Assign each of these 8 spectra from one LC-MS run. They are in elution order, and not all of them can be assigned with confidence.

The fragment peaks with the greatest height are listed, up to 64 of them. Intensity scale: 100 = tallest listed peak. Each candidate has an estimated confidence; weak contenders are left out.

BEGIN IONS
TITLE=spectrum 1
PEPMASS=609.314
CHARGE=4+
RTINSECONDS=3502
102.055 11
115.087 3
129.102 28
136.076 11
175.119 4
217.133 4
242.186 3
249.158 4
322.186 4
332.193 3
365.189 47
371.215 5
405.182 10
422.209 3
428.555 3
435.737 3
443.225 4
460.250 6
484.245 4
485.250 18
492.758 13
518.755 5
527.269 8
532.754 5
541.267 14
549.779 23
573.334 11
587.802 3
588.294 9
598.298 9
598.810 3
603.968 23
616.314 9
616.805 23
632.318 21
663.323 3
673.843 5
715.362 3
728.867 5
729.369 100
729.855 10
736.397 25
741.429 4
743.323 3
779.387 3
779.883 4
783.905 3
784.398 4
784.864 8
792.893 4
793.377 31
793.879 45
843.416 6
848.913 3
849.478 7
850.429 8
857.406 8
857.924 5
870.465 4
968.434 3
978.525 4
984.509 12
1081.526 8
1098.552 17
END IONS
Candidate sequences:
1) NALRRPSYTN(deam)GPQEIYIQQGK, 0.75
2) N(deam)ALRRPSYTNGPQEIYIQQGK, 0.10
The peaks do not settle the modification site.
Annotation, taking the likeliest candidate:
102.055  Imm-E
129.102  y1-18
136.076  Imm-Y
332.193  y3
443.225  y4-17
460.250  y4
573.334  y5
587.802  b10(2+)
616.314  b11(2+)
728.867  b13(2+)
736.397  y6
849.478  y7
978.525  y8

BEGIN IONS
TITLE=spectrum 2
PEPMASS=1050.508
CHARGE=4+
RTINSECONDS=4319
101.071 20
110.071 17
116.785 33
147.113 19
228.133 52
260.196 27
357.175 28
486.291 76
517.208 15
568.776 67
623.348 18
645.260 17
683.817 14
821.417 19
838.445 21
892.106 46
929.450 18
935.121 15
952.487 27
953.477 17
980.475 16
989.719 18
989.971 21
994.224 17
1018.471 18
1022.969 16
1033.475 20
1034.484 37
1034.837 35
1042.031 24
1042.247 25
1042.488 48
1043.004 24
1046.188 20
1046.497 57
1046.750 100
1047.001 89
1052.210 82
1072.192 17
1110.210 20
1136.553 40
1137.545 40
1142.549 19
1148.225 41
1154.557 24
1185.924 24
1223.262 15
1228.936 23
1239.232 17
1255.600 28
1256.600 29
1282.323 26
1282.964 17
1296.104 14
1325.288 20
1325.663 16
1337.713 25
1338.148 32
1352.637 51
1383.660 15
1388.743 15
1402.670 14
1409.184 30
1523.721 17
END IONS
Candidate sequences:
1) LNEC(cam)QLNNLNALEPDHRVESEGGLIQTW(ox)NSQHPELK, 0.40
Annotation:
101.071  Imm-Q
110.071  Imm-H
147.113  y1
228.133  b2
260.196  y2
357.175  b3
486.291  y4
517.208  b4
568.776  y9-18(2+)
623.348  y5
645.260  b5
683.817  y11-17(2+)
821.417  y7-17
838.445  y7
952.487  y8
1136.553  y9-18
1154.557  y9
1255.600  y10
1256.600  y10+i
1383.660  y11

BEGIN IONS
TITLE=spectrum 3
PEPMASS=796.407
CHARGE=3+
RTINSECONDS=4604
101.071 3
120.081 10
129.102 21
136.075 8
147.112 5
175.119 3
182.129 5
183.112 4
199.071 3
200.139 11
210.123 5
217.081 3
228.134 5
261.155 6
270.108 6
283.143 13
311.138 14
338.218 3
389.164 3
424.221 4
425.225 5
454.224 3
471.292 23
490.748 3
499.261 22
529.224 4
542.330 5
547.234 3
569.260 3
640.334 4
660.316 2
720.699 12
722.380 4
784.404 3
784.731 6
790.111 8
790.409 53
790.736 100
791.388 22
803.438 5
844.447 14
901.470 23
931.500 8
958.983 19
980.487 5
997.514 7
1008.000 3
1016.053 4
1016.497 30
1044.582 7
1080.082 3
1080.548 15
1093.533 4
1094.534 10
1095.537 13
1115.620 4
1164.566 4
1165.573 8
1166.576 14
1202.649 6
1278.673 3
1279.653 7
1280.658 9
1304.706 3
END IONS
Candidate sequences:
1) QVKN(deam)N(deam)NPFSFLVPPQESQRR, 0.90
Elemental formula: C105H163N31O33
Calculated mass: 2386.2030 Da
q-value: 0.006
Annotation:
101.071  a1
120.081  Imm-F
175.119  y1
199.071  ES-18 internal
200.139  a2
210.123  b2-18
217.081  ES internal
228.134  b2
338.218  b3-18
454.224  b4-17
490.748  y8-17(2+)
499.261  y8(2+)
569.260  b5-17
720.699  y18(3+)
722.380  y12(2+)
790.409  prec-18(3+)
790.736  prec-17(3+)
844.447  y14(2+)
901.470  y15(2+)
958.983  y16(2+)
980.487  y8-17
997.514  y8
1016.497  y17(2+)
1080.548  y18(2+)

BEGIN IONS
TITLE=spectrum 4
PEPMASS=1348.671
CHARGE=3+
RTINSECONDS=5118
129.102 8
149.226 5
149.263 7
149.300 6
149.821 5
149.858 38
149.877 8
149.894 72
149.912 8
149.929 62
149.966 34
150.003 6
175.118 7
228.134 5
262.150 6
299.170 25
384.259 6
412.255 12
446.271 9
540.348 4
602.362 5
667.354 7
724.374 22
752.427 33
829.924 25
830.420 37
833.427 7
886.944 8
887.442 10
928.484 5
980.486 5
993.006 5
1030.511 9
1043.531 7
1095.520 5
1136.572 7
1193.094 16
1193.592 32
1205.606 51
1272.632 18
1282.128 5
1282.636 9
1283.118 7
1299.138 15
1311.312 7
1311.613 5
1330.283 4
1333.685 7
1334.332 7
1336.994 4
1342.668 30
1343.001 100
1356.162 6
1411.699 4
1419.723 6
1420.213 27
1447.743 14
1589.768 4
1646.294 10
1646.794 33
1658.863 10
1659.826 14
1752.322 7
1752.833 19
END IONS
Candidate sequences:
1) LNALKPDN(deam)RIESEGGFIETWNPNNKPFQC(cam)AGVALSR, 0.55
2) LNALKPDNRIESEGGFIETWNPN(deam)NKPFQC(cam)AGVALSR, 0.30
The peaks do not settle the modification site.
Annotation, taking the likeliest candidate:
175.118  y1
228.134  b2
262.150  y2
299.170  b3
384.259  a4
412.255  b4
446.271  y4
540.348  b5
602.362  y6
667.354  y12(2+)
724.374  y13(2+)
752.427  b7
829.924  y15(2+)
830.420  y15(2+)+i
833.427  y8
886.944  y16(2+)
887.442  y16(2+)+i
928.484  b17(2+)
993.006  b18(2+)
1030.511  y18(2+)
1043.531  b19(2+)
1136.572  b20(2+)
1193.592  b21(2+)
1205.606  y11
1282.128  y23(2+)
1282.636  y23(2+)+i
1299.138  b23(2+)
1342.668  prec-18(3+)
1343.001  prec-17(3+)
1356.162  b24(2+)
1411.699  b25-17(2+)
1420.213  b25(2+)
1447.743  y13
1646.794  y29(2+)
1752.833  y31(2+)

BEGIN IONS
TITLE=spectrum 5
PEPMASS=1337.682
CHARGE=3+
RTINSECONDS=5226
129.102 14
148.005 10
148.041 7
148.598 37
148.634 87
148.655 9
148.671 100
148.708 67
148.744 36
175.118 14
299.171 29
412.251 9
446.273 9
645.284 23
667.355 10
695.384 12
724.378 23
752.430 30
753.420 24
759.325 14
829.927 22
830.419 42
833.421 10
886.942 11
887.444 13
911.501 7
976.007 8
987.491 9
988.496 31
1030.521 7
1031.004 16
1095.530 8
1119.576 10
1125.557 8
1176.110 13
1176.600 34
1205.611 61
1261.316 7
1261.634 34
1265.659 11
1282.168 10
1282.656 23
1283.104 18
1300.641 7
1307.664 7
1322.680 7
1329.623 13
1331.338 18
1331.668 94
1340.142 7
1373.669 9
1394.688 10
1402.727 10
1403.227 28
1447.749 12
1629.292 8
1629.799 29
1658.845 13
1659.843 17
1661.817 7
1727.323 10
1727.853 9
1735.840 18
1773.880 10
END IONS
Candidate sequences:
1) LNALKPDNRIESEGGLIETWNPN(deam)NKPFQC(cam)AGVALSR at M+1, 0.80
2) LN(deam)ALKPDNRIESEGGLIETWNPN(deam)NKPFQC(cam)AGVALSR, 0.05
The 1 Da shift has two readings: isotope or deamidation.
Annotation, taking the likeliest candidate:
175.118  y1
299.171  b3
412.251  b4
446.273  y4
667.355  y12(2+)
724.378  y13(2+)
752.430  b7
830.419  y15(2+)
833.421  y8
887.444  y16(2+)
1031.004  y18(2+)
1095.530  y19(2+)
1176.110  b21(2+)
1205.611  y11
1261.634  y34(3+)
1282.168  b23(2+)
1331.338  prec-18(3+)
1331.668  prec-17(3+)
1373.669  y25(2+)
1394.688  b25-17(2+)
1403.227  b25(2+)
1447.749  y13
1629.799  y29(2+)
1659.843  y15
1727.323  y31-17(2+)
1735.840  y31(2+)
1773.880  y16

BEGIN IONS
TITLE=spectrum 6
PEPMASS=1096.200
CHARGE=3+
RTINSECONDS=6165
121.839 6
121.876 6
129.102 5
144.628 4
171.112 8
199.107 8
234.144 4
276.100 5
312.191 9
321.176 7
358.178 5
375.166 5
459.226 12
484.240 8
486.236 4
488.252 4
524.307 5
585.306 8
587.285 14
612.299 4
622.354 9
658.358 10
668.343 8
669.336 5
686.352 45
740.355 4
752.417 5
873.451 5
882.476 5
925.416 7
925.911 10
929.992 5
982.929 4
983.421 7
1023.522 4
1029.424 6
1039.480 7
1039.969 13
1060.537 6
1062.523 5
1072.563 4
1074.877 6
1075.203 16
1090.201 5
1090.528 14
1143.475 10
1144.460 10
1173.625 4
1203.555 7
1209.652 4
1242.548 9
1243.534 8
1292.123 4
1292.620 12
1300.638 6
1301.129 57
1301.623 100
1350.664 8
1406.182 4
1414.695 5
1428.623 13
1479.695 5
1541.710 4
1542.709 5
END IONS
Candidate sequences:
1) TPLM(ox)QVPVLVDLN(deam)GNHLWVNC(cam)EQQYSSK, 0.85
2) TPLM(ox)QVPVLVDLNGN(deam)HLWVNC(cam)EQQYSSK, 0.10
The peaks do not settle the modification site.
Elemental formula: C144H224N38O46S2
Calculated mass: 3285.5798 Da
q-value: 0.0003
Annotation, taking the likeliest candidate:
129.102  y1-18
171.112  a2
199.107  b2
234.144  y2
276.100  M(ox)Q internal
312.191  b3
321.176  y3
358.178  PLM(ox) internal
375.166  M(ox)QV internal
459.226  b4
484.240  y4
486.236  PLM(ox)Q internal
488.252  LM(ox)QV internal
524.307  PVLVD internal
585.306  PLM(ox)QV internal
587.285  b5
612.299  y5
622.354  b6-64
658.358  a6
668.343  b6-18
669.336  b6-17
686.352  b6
740.355  y6
873.451  b16(2+)
882.476  b8
925.416  y15(2+)
925.911  y15(2+)+i
929.992  b17(2+)
982.929  y16(2+)
1029.424  y8
1039.480  y17(2+)
1062.523  y27(3+)
1072.563  b19(2+)
1090.201  prec-18(3+)
1090.528  prec-17(3+)
1143.475  y9
1209.652  b11
1242.548  y10
1292.123  y22-18(2+)
1292.620  y22-17(2+)
1301.129  y22(2+)
1301.623  y22(2+)+i
1350.664  y23(2+)
1406.182  y24-17(2+)
1414.695  y24(2+)
1428.623  y11
1479.695  y25-17(2+)
1541.710  y12
1542.709  y12+i

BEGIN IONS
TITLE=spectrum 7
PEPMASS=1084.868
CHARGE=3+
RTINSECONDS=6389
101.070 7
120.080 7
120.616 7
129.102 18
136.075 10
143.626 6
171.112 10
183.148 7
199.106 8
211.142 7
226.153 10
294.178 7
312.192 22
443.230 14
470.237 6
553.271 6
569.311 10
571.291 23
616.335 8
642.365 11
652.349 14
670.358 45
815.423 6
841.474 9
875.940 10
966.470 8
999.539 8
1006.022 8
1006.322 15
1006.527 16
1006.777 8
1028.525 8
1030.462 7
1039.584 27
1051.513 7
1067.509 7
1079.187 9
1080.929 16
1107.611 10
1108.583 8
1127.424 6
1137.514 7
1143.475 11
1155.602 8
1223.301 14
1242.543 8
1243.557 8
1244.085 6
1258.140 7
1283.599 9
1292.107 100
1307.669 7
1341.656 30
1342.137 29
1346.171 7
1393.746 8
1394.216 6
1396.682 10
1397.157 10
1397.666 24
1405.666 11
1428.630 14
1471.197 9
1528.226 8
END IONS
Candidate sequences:
1) TPLMQVPVLVDLN(-nh3)GNHLWVNC(cam)EQQYSSK, 0.20
2) TPLMQVPVLVDLNGN(-nh3)HLWVNC(cam)EQQYSSK, 0.20
The peaks do not settle the modification site.
Annotation, taking the likeliest candidate:
101.070  Imm-Q
129.102  y1-18
136.075  Imm-Y
171.112  a2
183.148  PL-28 internal
199.106  b2
211.142  PL internal
294.178  b3-18
312.192  b3
443.230  b4
553.271  b5-18
569.311  PLMQV internal
571.291  b5
642.365  a6
652.349  b6-18
670.358  b6
1006.022  b18(2+)
1006.527  b18(2+)+i
1030.462  y17(2+)
1079.187  prec-17(3+)
1137.514  y19(2+)
1143.475  y9
1242.543  y10
1283.599  y22-17(2+)
1292.107  y22(2+)
1341.656  y23(2+)
1396.682  y24-18(2+)
1397.157  y24-17(2+)
1397.666  y24-17(2+)+i
1405.666  y24(2+)
1428.630  y11
1471.197  y25(2+)

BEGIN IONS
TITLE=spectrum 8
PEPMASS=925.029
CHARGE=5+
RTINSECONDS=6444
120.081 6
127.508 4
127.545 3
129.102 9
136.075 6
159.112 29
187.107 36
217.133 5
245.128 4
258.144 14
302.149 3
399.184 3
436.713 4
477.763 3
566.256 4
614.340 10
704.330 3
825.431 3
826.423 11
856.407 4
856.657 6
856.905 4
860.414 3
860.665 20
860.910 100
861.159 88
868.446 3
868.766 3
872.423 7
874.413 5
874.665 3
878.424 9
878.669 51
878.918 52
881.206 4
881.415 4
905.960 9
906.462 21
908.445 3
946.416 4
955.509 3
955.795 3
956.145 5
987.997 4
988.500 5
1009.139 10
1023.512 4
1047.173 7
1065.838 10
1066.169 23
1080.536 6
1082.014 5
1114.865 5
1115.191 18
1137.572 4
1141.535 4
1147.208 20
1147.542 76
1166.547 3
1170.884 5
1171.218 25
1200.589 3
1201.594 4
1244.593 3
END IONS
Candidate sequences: unidentified

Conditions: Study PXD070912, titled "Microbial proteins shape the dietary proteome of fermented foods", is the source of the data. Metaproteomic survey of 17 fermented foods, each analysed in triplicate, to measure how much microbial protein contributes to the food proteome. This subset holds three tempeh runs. Sample details: material: tempeh; extract: SDS lysate, S-Trap tryptic peptides. The enzyme used for digestion was trypsin. These are HCD spectra acquired on Orbitrap Exploris 480.